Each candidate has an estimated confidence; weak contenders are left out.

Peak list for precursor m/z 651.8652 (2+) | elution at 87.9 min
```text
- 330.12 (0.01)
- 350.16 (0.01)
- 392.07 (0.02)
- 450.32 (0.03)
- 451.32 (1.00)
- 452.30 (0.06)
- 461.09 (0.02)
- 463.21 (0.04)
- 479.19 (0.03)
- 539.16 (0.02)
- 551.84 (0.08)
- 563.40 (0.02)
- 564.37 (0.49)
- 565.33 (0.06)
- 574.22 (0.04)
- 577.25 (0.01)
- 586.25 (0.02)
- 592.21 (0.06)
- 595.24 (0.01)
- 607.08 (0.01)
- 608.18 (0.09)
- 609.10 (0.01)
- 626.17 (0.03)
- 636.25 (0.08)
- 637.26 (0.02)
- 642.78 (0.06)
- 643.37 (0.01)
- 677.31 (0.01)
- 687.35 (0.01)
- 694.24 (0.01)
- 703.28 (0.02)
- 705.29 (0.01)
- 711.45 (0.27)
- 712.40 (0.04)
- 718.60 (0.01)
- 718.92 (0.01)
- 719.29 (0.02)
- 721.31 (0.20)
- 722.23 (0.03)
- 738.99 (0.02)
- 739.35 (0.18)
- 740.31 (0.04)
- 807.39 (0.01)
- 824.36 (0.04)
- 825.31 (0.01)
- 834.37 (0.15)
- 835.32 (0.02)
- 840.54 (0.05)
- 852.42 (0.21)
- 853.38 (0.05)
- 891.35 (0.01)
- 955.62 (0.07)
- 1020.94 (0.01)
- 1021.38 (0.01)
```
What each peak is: 451.32 y1 | 564.37 y2 | 711.45 y3 | 840.54 y4 | 955.62 y5 | 551.84 y6²⁺ | 463.21 b4 | 592.21 b5 | 739.35 b6 | 852.42 b7 | 574.22 b5-H2O | 721.31 b6-H2O | 834.37 b7-H2O | 824.36 a7 | 642.78 parent-H2O²⁺ | 452.30 y1 iso1 | 565.33 y2 iso1 | 712.40 y3 iso1 | 722.23 b6-H2O iso1 | 740.31 b6 iso1 | 835.32 b7-H2O iso1 | 853.38 b7 iso1
Proposed sequence: ISFDEFIK[TMTpro]
Assignment confidence: confident, 99%
Elemental formula: C56[13C]7H96N10[15N]2O17 | Precursor mass error: -2.6 ppm | Backbone bonds with an ion: 6 of 7 | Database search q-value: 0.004 | Protein's organism: Homo sapiens | Measured neutral mass: 1301.716 Da | Order not fixed by the main ion series: I1-S2

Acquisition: Origin (species): Homo sapiens. Digested with trypsin. MS/MS fragmentation: CID. MS2 resolution: low (0.5 m/z tolerance).